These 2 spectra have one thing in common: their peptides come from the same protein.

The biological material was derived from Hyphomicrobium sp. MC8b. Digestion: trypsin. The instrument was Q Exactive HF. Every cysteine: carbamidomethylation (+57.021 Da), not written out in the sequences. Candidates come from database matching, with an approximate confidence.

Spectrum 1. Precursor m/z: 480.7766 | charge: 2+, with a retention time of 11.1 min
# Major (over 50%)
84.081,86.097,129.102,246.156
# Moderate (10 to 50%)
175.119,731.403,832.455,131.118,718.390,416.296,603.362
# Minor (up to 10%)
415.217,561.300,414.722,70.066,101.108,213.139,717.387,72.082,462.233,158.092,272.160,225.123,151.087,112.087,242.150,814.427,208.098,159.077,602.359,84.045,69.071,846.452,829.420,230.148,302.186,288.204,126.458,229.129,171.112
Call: KTGLVTDAR, 99%
Peak annotations: {"72.082": "Imm-V", "84.081": "Imm-K-NH3", "86.097": "Imm-L/I", "101.108": "a_1+", "112.087": "Imm-R-NH3", "158.092": "y_1-NH3+", "159.077": "internal TG", "171.112": "internal GL", "175.119": "y_1+", "229.129": "y_2-NH3+", "230.148": "b_2+", "246.156": "y_2+", "272.160": "internal TGL", "462.233": "y_4+", "561.300": "y_5+", "731.403": "y_7+", "814.427": "y_8-H2O+", "832.455": "y_8+"}

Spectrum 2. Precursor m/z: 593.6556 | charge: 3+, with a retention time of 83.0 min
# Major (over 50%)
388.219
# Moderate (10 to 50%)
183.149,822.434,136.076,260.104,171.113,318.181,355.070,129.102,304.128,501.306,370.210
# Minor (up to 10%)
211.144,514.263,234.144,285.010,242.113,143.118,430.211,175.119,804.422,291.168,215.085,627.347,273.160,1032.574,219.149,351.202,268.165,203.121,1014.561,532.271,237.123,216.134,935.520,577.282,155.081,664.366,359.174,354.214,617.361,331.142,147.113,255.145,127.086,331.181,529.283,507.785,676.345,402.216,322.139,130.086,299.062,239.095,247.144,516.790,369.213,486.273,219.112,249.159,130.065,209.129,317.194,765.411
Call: AGMVAVFAPLGTYIPGSK, 99%
Peak annotations: {"127.086": "internal PG-CO", "129.102": "y_1-H2O+", "130.086": "y_1-NH3+", "136.076": "Imm-Y", "143.118": "internal VA-CO", "147.113": "y_1+", "155.081": "internal PG", "171.113": "internal VA", "183.149": "internal PL-CO", "211.144": "internal PL", "216.134": "y_2-H2O+", "219.112": "internal FA", "219.149": "internal VF-CO", "234.144": "y_2+", "242.113": "internal PGS", "247.144": "internal VF", "260.104": "b_3+", "268.165": "internal PLG", "291.168": "y_3+", "304.128": "internal GTY-H2O", "318.181": "internal AVF", "322.139": "internal GTY", "331.181": "a_4+", "359.174": "b_4+", "369.213": "internal PLGT", "370.210": "y_4-H2O+", "388.219": "y_4+", "402.216": "a_5+", "430.211": "b_5+", "501.306": "y_5+", "507.785": "y_10-H2O++", "516.790": "y_10++", "529.283": "b_6+", "664.366": "y_6+", "676.345": "b_7+", "765.411": "y_7+", "804.422": "y_8-H2O+", "822.434": "y_8+", "935.520": "y_9+", "1032.574": "y_10+"}

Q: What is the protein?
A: Phenylalanine--tRNA ligase beta subunit (pheT, N0AZK7, Hyphomicrobium denitrificans).

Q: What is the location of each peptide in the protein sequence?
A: AGMVAVFAPLGTYIPGSK (87-104), KTGLVTDAR (357-365).

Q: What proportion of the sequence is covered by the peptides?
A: Out of 810 residues, 27; that is 3%.